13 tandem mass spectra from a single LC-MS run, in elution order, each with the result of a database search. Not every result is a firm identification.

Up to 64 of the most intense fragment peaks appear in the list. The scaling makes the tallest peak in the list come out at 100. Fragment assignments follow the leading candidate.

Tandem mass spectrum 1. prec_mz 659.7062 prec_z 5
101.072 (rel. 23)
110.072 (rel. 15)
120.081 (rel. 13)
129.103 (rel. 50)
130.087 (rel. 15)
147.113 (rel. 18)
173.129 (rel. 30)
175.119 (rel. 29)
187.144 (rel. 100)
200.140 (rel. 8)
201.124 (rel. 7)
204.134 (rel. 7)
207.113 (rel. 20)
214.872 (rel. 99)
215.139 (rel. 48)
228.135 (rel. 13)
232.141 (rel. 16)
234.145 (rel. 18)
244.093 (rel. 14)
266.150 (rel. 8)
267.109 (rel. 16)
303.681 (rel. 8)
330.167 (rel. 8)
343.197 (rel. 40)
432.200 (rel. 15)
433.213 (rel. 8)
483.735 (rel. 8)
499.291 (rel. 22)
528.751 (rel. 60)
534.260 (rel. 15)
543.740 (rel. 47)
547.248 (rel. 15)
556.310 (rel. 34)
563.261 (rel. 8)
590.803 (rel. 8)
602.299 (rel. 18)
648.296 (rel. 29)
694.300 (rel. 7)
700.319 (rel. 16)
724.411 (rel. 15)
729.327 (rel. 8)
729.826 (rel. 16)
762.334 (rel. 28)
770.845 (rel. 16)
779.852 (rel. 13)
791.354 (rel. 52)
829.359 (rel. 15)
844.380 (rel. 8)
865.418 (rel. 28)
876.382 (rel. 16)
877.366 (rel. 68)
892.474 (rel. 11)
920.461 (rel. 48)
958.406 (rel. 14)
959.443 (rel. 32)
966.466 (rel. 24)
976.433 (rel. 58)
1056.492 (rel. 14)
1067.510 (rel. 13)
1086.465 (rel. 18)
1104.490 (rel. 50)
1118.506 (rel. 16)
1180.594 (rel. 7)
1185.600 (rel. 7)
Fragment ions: 147.113 y1 +K | 234.145 y2 +S | 499.291 y5 +PPA | 556.310 y6 +G | 865.418 y9 +N(deam)GH | 433.213 y9²⁺ | 966.466 y10 +T | 483.735 y10²⁺ | 1067.510 y11 +T | 534.260 y11²⁺ | 1180.594 y12 +L | 590.803 y12²⁺ | 729.327 b12²⁺ | 779.852 b13²⁺ +T | 129.103 y1-H2O | 130.087 y1-NH3 | 602.299 b5-H2O | 770.845 b13-H2O²⁺ | 101.072 immonium Q | 110.072 immonium H | 120.081 immonium F
Sequence: KFEQSHLHM(ox)SSETQANNELTTN(deam)GHGPPASK
Probability: 0.85
Other candidates: none of these, 0.15
Monoisotopic mass: 3293.5007 Da
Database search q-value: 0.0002

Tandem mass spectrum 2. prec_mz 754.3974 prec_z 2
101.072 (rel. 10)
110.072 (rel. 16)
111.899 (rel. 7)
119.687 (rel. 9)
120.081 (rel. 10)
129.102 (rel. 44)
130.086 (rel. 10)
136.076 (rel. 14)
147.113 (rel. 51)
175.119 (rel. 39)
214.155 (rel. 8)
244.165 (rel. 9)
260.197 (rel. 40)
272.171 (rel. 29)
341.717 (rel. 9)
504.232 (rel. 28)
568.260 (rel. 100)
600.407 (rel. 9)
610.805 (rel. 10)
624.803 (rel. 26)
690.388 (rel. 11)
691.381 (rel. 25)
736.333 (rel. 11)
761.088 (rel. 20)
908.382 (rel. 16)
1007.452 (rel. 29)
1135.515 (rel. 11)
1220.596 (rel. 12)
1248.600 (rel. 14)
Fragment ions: 147.113 y1 +K | 260.197 y2 +I | 600.407 y5 +VQI | 908.382 b8 | 1007.452 b9 +V | 504.232 b9²⁺ | 1135.515 b10 +Q | 568.260 b10²⁺ | 1248.600 b11 +I | 624.803 b11²⁺ | 129.102 y1-H2O | 130.086 y1-NH3 | 1220.596 a11 | 101.072 immonium Q | 110.072 immonium H
Sequence: N(deam)GERPSHEVQIIK
Probability: 0.75
Other candidates: none of these, 0.25

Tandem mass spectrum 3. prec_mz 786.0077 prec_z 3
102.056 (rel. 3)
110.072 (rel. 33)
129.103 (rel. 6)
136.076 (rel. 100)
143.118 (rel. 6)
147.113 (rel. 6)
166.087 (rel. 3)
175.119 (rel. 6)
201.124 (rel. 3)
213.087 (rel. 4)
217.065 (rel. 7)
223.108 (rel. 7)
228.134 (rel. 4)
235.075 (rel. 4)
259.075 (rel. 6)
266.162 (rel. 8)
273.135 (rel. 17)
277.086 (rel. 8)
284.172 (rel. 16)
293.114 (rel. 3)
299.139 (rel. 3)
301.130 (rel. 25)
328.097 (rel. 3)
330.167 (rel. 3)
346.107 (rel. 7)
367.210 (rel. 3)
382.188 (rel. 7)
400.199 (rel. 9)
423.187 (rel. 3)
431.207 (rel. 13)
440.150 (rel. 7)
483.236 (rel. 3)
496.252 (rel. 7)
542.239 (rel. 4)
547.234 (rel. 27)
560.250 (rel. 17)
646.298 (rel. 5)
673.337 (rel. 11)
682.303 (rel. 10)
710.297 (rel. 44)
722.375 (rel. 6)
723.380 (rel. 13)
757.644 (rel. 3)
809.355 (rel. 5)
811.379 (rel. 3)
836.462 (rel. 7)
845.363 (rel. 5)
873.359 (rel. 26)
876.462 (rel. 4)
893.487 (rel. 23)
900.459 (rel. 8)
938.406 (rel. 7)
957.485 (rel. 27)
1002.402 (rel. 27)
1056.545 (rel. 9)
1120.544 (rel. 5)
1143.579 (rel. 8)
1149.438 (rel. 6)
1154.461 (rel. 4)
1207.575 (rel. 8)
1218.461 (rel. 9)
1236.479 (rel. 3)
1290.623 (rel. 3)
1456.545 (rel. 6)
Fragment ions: 147.113 y1 +K | 284.172 y2 +H | 431.207 y3 +M(ox) | 560.250 y4 +E | 673.337 y5 +I | 900.459 y7 +LN | 957.485 y8 +G | 1120.544 y9 +Y | 1207.575 y10 +S | 301.130 b2 +HY | 400.199 b3 +V | 1149.438 b8 | 1236.479 b9 +S | 1456.545 b11 +YG | 129.103 y1-H2O | 266.162 y2-H2O | 367.210 y3-CH4SO | 496.252 y4-CH4SO | 542.239 y4-H2O | 723.380 y6-CH4SO | 836.462 y7-CH4SO | 893.487 y8-CH4SO | 1056.545 y9-CH4SO | 1143.579 y10-CH4SO | 382.188 b3-H2O | 1218.461 b9-H2O | 273.135 a2 | 228.134 internal-LN | 259.075 internal-EM(ox)-H2O | 277.086 internal-EM(ox) | 293.114 internal-YE | 102.056 immonium E | 110.072 immonium H | 136.076 immonium Y
Sequence: HYVM(diox)YYEMSYGLNIEM(ox)HK
Probability: 0.55
Other candidates: HYVMYYEM(diox)SYGLNIEM(ox)HK, 0.30

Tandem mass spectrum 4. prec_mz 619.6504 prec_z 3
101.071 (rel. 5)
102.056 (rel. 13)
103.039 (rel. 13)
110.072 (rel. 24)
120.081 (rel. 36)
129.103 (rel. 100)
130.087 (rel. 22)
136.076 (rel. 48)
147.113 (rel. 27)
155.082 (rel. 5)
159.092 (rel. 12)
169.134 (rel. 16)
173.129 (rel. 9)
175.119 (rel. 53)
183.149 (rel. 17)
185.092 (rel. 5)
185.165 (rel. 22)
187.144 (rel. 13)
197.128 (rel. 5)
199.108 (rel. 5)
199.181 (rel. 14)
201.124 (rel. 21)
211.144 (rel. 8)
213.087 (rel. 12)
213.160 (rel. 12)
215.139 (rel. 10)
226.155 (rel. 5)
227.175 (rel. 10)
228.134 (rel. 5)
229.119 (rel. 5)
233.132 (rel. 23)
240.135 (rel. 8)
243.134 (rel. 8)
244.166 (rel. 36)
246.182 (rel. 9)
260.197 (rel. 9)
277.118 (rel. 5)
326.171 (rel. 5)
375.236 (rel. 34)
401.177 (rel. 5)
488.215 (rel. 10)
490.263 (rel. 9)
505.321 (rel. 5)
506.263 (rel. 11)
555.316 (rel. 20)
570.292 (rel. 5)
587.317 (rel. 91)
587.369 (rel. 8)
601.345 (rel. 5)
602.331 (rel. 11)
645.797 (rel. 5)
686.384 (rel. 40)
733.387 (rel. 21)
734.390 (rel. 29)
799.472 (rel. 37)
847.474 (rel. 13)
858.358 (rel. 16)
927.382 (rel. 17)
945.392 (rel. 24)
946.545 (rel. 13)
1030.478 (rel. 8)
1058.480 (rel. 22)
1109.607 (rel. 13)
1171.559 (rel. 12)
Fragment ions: 175.119 y1 +R | 375.236 y3 +SL | 490.263 y4 +D | 587.317 y5 +P | 686.384 y6 +V | 799.472 y7 +L | 401.177 b3 +DRE | 858.358 b8 | 945.392 b9 +S | 1058.480 b10 +L | 1171.559 b11 +L | 570.292 y5-NH3 | 927.382 b9-H2O | 1030.478 a10 | 102.056 immonium E
Sequence: DREPGTSN(deam)SLLVPDSLR
Probability: 0.95
Other candidates: none found
Monoisotopic mass: 1855.9276 Da
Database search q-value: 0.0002

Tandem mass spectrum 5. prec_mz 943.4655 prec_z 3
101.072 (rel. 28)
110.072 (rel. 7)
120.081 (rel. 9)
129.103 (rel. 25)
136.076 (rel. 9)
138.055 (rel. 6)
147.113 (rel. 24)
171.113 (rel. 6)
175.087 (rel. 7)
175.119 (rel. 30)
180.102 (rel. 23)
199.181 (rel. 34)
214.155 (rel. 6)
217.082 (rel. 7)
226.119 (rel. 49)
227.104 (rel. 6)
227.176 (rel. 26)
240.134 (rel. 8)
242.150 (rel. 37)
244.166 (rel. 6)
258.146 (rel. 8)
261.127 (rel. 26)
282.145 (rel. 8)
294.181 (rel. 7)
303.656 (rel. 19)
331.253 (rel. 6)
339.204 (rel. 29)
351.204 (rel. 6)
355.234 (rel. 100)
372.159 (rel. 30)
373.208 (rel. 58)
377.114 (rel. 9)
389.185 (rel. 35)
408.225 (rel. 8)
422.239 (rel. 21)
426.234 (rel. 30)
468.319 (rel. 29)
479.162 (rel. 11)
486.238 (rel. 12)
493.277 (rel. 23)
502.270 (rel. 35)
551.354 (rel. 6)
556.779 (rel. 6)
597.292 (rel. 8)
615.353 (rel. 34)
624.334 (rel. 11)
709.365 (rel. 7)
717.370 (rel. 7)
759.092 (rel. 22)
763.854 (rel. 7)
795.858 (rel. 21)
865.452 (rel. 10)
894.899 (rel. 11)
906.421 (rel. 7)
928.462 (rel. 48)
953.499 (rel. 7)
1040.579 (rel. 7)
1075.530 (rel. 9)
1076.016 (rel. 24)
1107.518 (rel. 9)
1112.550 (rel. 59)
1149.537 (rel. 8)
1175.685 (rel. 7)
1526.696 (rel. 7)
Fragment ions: 147.113 y1 +K | 294.181 y2 +F | 351.204 y3 +G | 422.239 y4 +A | 493.277 y5 +A | 717.370 y7 +SH | 928.462 y9 +PN | 1112.550 y11 +PS | 556.779 y11²⁺ | 795.858 y15²⁺ | 894.899 y17²⁺ +PT | 1107.518 y21²⁺ | 227.176 b2 +IL | 355.234 b3 +Q | 468.319 b4 +L | 615.353 b5 +M(ox) | 1040.579 b9 | 129.103 y1-H2O | 551.354 b5-CH4SO | 199.181 a2 | 214.155 internal-LQ-CO | 226.119 internal-PQ | 242.150 internal-LQ | 261.127 internal-LM(ox) | 282.145 internal-PSP | 339.204 internal-PQL | 389.185 internal-QLM(ox) | 426.234 internal-PQLS | 479.162 internal-PSMM(diox) | 486.238 internal-QLM(ox)P | 502.270 internal-LQLM(ox) | 624.334 internal-PQLSPT | 101.072 immonium Q | 110.072 immonium H | 120.081 immonium F
Sequence: ILQLM(ox)PQLSPTPSMM(diox)PSPNSHAAGFK
Probability: 0.45
Other candidates: ILQLM(ox)PQLSPTPSM(diox)MPSPNSHAAGFK, 0.40

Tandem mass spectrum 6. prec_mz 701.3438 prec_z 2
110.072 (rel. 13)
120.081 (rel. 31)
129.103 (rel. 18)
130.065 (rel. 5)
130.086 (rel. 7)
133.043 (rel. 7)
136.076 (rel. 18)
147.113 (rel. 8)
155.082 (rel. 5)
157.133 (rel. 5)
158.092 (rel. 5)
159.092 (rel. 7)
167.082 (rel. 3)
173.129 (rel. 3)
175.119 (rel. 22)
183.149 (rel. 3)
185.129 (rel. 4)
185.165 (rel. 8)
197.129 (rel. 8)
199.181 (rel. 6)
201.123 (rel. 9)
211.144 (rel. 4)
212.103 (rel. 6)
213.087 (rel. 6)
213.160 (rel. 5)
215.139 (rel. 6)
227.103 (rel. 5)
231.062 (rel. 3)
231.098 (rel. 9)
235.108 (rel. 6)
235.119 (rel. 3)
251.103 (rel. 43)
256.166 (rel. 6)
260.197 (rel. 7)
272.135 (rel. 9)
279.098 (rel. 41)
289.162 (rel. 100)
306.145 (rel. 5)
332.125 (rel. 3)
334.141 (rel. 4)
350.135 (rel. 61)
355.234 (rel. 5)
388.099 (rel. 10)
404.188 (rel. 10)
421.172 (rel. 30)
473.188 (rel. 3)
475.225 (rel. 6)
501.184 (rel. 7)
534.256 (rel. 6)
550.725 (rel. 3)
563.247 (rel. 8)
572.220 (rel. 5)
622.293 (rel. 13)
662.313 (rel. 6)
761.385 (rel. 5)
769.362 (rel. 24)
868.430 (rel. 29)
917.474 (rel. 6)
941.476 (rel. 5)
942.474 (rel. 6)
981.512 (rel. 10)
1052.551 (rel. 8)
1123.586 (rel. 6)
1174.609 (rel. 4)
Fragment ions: 175.119 y1 +R | 289.162 y2 +N | 404.188 y3 +N(deam) | 475.225 y4 +A | 622.293 y5 +F | 769.362 y6 +F | 868.430 y7 +V | 981.512 y8 +I | 1052.551 y9 +A | 1123.586 y10 +A | 279.098 b2 +DY | 350.135 b3 +A | 421.172 b4 +A | 534.256 b5 +I | 158.092 y1-NH3 | 272.135 y2-NH3 | 332.125 b3-H2O | 251.103 a2 | 157.133 internal-AI-CO | 185.129 internal-AI | 185.165 internal-IV-CO | 213.160 internal-IV | 235.108 internal-YA | 256.166 internal-AAI | 306.145 internal-YAA | 334.141 internal-FAN(deam) | 355.234 internal-AAIV | 120.081 immonium F | 136.076 immonium Y
Sequence: DYAAIVFFAN(deam)NR
Probability: 0.99
Other candidates: none found
Monoisotopic mass: 1400.6725 Da
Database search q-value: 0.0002

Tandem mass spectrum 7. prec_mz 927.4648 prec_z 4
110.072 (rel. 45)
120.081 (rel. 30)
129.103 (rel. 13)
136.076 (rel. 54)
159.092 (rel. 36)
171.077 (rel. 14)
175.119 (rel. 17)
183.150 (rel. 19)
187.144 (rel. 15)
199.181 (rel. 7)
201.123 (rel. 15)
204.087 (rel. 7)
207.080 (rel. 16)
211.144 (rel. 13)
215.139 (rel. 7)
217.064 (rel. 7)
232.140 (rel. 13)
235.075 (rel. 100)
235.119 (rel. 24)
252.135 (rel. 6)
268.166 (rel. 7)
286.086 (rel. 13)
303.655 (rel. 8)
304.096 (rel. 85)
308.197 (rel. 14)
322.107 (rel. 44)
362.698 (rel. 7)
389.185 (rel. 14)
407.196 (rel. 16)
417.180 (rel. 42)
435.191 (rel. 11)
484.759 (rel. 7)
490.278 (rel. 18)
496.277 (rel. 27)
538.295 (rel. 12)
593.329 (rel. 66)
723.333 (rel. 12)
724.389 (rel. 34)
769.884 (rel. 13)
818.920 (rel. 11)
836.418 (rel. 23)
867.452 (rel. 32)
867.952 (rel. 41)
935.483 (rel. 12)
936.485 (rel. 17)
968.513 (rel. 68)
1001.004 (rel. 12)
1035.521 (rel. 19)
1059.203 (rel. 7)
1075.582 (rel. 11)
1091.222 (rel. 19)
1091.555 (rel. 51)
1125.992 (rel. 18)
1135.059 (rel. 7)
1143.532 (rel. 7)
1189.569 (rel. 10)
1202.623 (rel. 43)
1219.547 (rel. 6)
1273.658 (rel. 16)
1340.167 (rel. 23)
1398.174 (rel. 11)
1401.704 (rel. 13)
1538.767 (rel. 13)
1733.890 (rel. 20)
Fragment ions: 175.119 y1 +R | 490.278 y4 +PAF | 724.389 y6 +PH | 362.698 y6²⁺ | 968.513 y8 +PF | 484.759 y8²⁺ | 1202.623 y10 +PH | 1273.658 y11 +A | 818.920 y14²⁺ +SYL | 1733.890 y15 +P | 867.452 y15²⁺ | 1340.167 y24²⁺ | 1091.222 y30³⁺ | 235.075 b2 +M(ox)S | 322.107 b3 +S | 435.191 b4 +L | 171.077 b2-CH4SO | 217.064 b2-H2O | 304.096 b3-H2O | 417.180 b4-H2O | 207.080 a2 | 407.196 a4 | 183.150 internal-LP-CO | 201.123 internal-SL | 211.144 internal-LP | 235.119 internal-HP | 268.166 internal-PLG | 308.197 internal-LPP | 496.277 internal-PLGLD | 593.329 internal-PPLGLD | 110.072 immonium H | 120.081 immonium F | 136.076 immonium Y | 867.952 y15²⁺+i | 1091.555 y30³⁺+i
Sequence: M(ox)SSLPPLGLDPATAAAYYHPSYLAPHPFPHPAFR via the M+1 peak
Probability: 0.90
Other candidates: none found
Monoisotopic mass: 3704.8238 Da
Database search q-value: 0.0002

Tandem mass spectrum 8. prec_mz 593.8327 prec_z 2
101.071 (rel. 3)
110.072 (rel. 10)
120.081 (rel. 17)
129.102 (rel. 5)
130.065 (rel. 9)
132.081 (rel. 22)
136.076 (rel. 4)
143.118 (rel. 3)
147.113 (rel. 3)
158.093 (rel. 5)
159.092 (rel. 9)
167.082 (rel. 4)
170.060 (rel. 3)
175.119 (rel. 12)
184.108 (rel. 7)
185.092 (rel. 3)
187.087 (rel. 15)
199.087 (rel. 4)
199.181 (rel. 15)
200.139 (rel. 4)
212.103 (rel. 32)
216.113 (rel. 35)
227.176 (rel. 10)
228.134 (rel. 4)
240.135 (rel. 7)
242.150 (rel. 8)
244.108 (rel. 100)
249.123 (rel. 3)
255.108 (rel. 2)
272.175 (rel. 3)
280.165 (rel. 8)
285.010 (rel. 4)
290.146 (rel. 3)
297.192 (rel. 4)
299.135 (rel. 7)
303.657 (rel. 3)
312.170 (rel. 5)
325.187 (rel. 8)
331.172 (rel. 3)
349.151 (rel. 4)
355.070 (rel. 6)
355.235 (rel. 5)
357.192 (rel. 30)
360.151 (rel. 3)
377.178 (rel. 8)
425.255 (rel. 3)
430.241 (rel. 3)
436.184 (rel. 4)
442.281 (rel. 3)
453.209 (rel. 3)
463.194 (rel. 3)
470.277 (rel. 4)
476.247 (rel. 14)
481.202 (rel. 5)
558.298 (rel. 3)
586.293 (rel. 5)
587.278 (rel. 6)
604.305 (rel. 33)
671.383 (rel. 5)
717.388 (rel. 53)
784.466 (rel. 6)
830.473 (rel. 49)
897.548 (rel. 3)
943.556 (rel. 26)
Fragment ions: 175.119 y1 +R | 290.146 y2 +S(fo) | 377.178 y3 +S | 476.247 y4 +V | 604.305 y5 +Q | 717.388 y6 +L | 830.473 y7 +L | 943.556 y8 +L | 244.108 b2 +GW | 357.192 b3 +L | 470.277 b4 +L | 158.093 y1-NH3 | 360.151 y3-NH3 | 586.293 y5-H2O | 587.278 y5-NH3 | 216.113 a2 | 442.281 a4 | 199.181 internal-LL-CO | 200.139 internal-QV-CO | 227.176 internal-LL | 228.134 internal-QV | 242.150 internal-LQ | 355.235 internal-LLQ | 101.071 immonium Q | 159.092 immonium W
Sequence: GWLLLQVSS(fo)R
Probability: 0.80
Other candidates: GWLLLQVS(fo)SR, 0.05

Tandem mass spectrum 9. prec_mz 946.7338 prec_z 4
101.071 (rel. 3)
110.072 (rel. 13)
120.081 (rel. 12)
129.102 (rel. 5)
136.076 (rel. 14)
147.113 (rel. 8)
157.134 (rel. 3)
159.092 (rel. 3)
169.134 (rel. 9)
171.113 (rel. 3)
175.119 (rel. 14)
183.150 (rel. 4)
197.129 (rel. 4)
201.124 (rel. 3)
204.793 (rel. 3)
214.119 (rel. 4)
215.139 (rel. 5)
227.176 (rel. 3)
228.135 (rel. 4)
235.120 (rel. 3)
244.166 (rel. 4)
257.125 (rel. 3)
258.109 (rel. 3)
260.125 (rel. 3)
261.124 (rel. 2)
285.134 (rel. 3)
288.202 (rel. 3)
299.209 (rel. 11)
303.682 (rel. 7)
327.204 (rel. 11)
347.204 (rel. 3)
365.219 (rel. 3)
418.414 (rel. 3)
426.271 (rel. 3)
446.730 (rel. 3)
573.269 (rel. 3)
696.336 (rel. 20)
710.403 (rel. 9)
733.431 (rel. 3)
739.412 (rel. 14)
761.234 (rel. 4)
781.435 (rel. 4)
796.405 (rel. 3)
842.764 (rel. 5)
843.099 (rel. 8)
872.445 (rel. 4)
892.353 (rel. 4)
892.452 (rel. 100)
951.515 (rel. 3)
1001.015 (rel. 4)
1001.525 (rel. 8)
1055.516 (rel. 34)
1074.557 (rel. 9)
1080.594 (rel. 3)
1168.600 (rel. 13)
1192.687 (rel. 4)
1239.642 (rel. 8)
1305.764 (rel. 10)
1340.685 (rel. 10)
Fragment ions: 175.119 y1 +R | 347.204 y3 +AT | 696.336 y6 +GYE | 892.452 y8 +PV | 446.730 y8²⁺ | 1055.516 y9 +Y | 1168.600 y10 +L | 1239.642 y11 +A | 1340.685 y12 +T | 214.119 b3 +VGG | 327.204 b4 +L | 426.271 b5 +V | 710.403 b7 +FH | 781.435 b8 +A | 1192.687 b12 | 1305.764 b13 +L | 1001.015 b19²⁺ | 1074.557 b20²⁺ +F | 872.445 b25³⁺ | 129.102 a2 | 299.209 a4 | 169.134 internal-PV-CO | 171.113 internal-GL | 197.129 internal-PV | 227.176 internal-LL | 228.135 internal-GGL | 235.120 internal-PH | 260.125 internal-SAT | 261.124 internal-YP | 285.134 internal-FH | 101.071 immonium Q | 110.072 immonium H | 120.081 immonium F | 136.076 immonium Y | 1001.525 b19²⁺+i
Sequence: VGGLVFHAIGQLLPHQM(ox)ADFHSATALYPVGYEATR via the M+1 peak
Probability: 0.95
Other candidates: none found
Monoisotopic mass: 3781.9039 Da
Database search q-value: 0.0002

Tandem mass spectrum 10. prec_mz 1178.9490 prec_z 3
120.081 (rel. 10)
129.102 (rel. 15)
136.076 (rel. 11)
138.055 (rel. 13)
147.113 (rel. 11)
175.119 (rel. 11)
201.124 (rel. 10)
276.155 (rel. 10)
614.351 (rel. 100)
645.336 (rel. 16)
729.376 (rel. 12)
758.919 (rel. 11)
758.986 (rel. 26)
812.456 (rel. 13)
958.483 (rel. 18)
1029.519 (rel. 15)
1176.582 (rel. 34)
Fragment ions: 147.113 y1 +K | 276.155 y2 +E | 614.351 y5 +PQI | 729.376 y6 +D | 958.483 y8 +TQ | 1029.519 y9 +A | 1176.582 y10 +F | 645.336 y11²⁺ +L | 812.456 b8 | 129.102 y1-H2O | 201.124 internal-SI | 120.081 immonium F | 136.076 immonium Y
Sequence: VKAEIGDVSILVNNAGVVYTSDLFATQDPQIEK via the M+1 peak
Probability: 0.70
Other candidates: VKAEIGDVSILVN(deam)NAGVVYTSDLFATQDPQIEK, 0.10; VKAEIGDVSILVNN(deam)AGVVYTSDLFATQDPQIEK, 0.10

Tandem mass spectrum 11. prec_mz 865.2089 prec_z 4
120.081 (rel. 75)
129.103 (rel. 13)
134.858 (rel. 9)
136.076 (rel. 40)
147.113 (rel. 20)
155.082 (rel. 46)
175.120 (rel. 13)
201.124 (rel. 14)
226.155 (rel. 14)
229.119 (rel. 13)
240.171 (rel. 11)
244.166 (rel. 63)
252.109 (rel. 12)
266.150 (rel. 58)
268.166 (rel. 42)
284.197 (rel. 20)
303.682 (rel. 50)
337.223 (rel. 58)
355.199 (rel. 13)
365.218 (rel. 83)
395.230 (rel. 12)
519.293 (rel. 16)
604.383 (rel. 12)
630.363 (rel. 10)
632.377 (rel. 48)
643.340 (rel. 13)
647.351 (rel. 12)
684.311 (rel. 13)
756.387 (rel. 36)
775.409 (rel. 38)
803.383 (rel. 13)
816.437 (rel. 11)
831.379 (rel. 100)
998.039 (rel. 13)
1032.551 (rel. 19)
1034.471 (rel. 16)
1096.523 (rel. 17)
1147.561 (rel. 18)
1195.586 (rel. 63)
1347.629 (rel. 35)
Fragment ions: 147.113 y1 +K | 244.166 y2 +P | 519.293 y4 +FQ | 647.351 y6 +GA | 775.409 y7 +Q | 1032.551 y10 +GSL | 998.039 y20²⁺ | 252.109 b2 +HN | 684.311 b6 | 831.379 b7 +F | 1096.523 b10 +PPA | 1195.586 b11 +V | 129.103 y1-H2O | 226.155 y2-H2O | 355.199 y3-NH3 | 803.383 a7 | 155.082 internal-PG | 201.124 internal-SL | 266.150 internal-PPA | 268.166 internal-PAV | 365.218 internal-PPAV | 120.081 immonium F | 136.076 immonium Y
Sequence: HNPYTAFPPAVPGLPPGLPPAVSFGSLQGAFQPK via the M+1 peak
Probability: 0.90
Other candidates: none found
Monoisotopic mass: 3455.8030 Da
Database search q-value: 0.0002

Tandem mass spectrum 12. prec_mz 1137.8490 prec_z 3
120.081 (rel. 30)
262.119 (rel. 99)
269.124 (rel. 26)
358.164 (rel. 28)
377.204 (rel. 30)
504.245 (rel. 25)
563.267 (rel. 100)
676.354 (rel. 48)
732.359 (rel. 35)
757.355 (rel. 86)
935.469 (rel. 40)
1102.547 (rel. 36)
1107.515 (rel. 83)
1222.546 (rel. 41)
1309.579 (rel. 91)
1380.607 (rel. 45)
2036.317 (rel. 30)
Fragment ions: 377.204 y3 +ETK | 563.267 y5 +GE | 676.354 y6 +L | 935.469 y9 +AST | 1107.515 y11 +GD | 1222.546 y12 +N(deam) | 1309.579 y13 +S | 1380.607 y14 +A | 262.119 b2 +FN | 504.245 b4 +LE | 732.359 b6 +EV | 1102.547 b9 +LQE | 358.164 internal-EEV | 120.081 immonium F
Sequence: FNLEEVLQEWEAEQGTQASN(deam)GDASTLGEETK
Probability: 0.90
Other candidates: none found
Monoisotopic mass: 3410.5274 Da
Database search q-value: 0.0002

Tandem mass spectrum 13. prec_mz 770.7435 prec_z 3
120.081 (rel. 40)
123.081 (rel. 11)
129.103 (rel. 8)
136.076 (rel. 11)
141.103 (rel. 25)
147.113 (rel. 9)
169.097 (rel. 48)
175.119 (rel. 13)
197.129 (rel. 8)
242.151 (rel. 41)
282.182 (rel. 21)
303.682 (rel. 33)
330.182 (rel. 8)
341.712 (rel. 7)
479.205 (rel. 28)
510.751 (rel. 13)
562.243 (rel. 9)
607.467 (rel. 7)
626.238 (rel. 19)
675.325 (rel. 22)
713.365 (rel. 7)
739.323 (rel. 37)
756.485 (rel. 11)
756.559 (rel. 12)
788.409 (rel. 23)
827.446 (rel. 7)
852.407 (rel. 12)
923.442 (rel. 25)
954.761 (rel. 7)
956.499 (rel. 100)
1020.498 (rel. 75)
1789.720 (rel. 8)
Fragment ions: 175.119 y1 +R | 479.205 y4 +GC(cam)S | 626.238 y5 +M(ox) | 739.323 y6 +L | 852.407 y7 +I | 923.442 y8 +A | 1020.498 y9 +P | 510.751 y9²⁺ | 242.151 b3 +GAL | 562.243 y5-CH4SO | 675.325 y6-CH4SO | 788.409 y7-CH4SO | 956.499 y9-CH4SO | 713.365 b7-NH3 | 141.103 internal-PA-CO | 169.097 internal-PA | 197.129 internal-VP | 282.182 internal-PAI | 120.081 immonium F
Sequence: GALLFNNIFSIVPAILM(ox)GC(cam)SR via the M+1 peak
Probability: 0.90
Other candidates: none found
Monoisotopic mass: 2308.2072 Da
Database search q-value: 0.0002

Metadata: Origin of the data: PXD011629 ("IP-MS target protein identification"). The digesting enzyme was trypsin. Precursor fragmentation: HCD.